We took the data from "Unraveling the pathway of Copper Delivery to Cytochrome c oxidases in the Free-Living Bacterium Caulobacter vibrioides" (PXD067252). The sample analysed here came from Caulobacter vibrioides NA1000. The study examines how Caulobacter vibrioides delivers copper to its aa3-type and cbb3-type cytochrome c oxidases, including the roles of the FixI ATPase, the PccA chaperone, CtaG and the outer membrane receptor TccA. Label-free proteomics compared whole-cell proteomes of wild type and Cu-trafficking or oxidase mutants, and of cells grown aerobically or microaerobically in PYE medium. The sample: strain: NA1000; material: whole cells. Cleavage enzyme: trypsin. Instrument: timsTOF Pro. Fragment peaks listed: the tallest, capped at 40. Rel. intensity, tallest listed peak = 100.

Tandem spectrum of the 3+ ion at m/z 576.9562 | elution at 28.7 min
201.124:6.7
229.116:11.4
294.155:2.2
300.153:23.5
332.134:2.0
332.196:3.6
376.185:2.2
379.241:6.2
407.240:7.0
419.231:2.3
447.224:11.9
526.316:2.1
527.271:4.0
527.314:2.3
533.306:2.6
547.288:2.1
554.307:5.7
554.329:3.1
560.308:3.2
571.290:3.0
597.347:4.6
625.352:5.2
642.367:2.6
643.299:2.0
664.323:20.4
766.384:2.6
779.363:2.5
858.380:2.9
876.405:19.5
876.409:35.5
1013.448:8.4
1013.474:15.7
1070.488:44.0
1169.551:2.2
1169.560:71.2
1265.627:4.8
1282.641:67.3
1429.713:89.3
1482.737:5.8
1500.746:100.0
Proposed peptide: DIAFIVGHPDHGASHR (0.99)
Mods: none; Calculated mass: 1727.8492 Da; Precursor error: -1.4 ppm; Species: Caulobacter vibrioides; Observed mass: 1727.847 Da
Peak identities: 527.27 -> y5, 664.32 -> y6 +H, 779.36 -> y7 +D, 876.41 -> y8 +P, 1013.47 -> y9 +H, 1070.49 -> y10 +G, 1169.56 -> y11 +V, 1282.64 -> y12 +I, 1429.71 -> y13 +F, 1500.75 -> y14 +A, 229.12 -> b2 +DI, 300.15 -> b3 +A, 447.22 -> b4 +F, 560.31 -> b5 +I, 1265.63 -> y12-NH3, 1482.74 -> y14-H2O, 201.12 -> a2, 419.23 -> a4, 571.29 -> precursor-NH3(3+), 294.16 -> internal VGH, 332.20 -> internal IAF, 407.24 -> internal IVGH